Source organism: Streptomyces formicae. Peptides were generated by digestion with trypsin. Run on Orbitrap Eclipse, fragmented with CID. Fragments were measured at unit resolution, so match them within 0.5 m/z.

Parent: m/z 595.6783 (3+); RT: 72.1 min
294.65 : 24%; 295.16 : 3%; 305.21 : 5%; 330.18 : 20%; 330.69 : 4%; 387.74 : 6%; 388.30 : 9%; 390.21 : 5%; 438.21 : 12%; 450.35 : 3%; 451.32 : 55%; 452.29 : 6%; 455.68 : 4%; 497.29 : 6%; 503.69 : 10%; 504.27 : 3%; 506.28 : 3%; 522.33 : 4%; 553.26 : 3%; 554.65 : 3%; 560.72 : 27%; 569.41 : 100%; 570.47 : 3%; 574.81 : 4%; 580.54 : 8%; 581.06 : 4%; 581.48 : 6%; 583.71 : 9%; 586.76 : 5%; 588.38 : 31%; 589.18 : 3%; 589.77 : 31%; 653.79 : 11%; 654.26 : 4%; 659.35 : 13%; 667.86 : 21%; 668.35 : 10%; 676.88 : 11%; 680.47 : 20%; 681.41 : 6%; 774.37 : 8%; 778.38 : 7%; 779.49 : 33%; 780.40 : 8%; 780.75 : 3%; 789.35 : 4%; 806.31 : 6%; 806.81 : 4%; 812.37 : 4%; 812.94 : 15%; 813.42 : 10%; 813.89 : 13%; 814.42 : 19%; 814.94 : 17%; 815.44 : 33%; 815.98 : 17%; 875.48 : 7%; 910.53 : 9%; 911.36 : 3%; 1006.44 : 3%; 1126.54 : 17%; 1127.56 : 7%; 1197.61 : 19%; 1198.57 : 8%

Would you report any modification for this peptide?
Yes: a TMTpro tag on the N-terminus and a TMTpro tag on K10.

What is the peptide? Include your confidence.
(tmtpro)-YLVVMTDAHK(tmtpro)
How sure: 0.99
Competing matches: -

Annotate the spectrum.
[(451.32, "y(1) +K(tmtpro)"), (588.38, "y(2) +H"), (294.65, "y(2)++"), (774.37, "y(4) +DA"), (387.74, "y(4)++"), (875.48, "y(5) +T"), (438.21, "y(5)++"), (1006.44, "y(6) +M"), (503.69, "y(6)++"), (680.47, "b(3) +(tmtpro)-YLV"), (779.49, "b(4) +V"), (910.53, "b(5) +M"), (455.68, "b(5)++"), (506.28, "b(6)++ +T"), (1126.54, "b(7) +D"), (1197.61, "b(8) +A"), (667.86, "b(9)++ +H"), (497.29, "b(6)-H2O++"), (330.18, "y(3)++ or y(6)-H2O+++"), (659.35, "y(3) or y(9)++"), (589.77, "parent-H2O+++"), (452.29, "y(1) isotope"), (681.41, "b(3) isotope"), (780.40, "b(4) isotope"), (911.36, "b(5) isotope"), (1127.56, "b(7) isotope"), (1198.57, "b(8) isotope")]

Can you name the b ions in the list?
b3, b4, b5, b6, b7, b8 and b9.